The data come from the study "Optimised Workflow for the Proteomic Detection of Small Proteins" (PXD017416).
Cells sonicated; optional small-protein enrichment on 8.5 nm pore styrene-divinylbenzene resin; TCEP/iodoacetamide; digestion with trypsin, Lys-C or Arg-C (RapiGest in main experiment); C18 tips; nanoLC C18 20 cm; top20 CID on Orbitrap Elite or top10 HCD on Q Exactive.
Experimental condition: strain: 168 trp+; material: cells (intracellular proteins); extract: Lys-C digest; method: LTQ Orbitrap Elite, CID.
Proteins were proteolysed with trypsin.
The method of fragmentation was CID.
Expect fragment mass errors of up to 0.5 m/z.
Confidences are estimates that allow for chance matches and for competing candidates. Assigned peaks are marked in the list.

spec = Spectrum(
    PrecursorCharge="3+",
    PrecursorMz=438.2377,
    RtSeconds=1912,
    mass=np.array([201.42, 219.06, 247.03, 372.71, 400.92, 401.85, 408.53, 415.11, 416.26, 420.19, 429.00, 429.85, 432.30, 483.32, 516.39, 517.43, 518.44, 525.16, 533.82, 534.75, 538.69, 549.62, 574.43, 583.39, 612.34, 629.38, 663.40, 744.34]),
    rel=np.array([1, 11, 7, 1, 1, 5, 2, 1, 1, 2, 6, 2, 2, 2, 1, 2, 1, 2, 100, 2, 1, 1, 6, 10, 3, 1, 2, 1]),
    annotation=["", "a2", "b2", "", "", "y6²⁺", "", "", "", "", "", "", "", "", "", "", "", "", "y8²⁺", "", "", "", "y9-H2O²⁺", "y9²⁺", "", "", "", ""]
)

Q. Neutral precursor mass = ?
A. Applying (m/z − 1.00728) × 3 yields 1311.691 Da.

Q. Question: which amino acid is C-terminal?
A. Lysine, symbol K.

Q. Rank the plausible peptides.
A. FVTYWVDRVK (prob. 99%)